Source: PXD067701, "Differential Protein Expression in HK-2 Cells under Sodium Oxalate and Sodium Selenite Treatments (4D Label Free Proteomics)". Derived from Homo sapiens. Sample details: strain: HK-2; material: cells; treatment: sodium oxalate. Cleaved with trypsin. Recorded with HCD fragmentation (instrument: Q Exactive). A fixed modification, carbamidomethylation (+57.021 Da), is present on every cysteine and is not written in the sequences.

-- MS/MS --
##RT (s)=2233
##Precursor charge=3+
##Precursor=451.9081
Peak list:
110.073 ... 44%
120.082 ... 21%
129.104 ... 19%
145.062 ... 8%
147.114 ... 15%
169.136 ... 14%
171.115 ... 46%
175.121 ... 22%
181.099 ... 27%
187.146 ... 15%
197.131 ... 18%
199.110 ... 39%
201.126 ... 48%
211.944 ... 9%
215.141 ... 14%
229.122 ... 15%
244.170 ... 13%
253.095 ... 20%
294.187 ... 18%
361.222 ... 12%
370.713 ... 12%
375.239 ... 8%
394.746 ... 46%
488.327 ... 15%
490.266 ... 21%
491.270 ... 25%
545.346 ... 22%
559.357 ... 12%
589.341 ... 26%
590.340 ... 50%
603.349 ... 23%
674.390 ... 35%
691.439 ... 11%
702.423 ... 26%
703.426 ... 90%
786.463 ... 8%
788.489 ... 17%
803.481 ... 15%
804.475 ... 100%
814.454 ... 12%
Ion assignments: imm H at 110.073 | imm F at 120.082 | y1 at 175.121 | b2 at 253.095 | y6^2 at 370.713 | y3 at 375.239 | y4 at 488.327 | y5 at 603.349
Top hit: DHTIFHDISLR, probability 85% or other, probability 15%
Elemental formula: C60H92N18O18; Theoretical neutral mass: 1352.6837 Da; Share of listed intensity explained: 16%; Bonds covered: 6 of 10; Peptide ends: one end was not made by the enzyme; Order taken from the database: D1-H2, T3-F5, S9-L10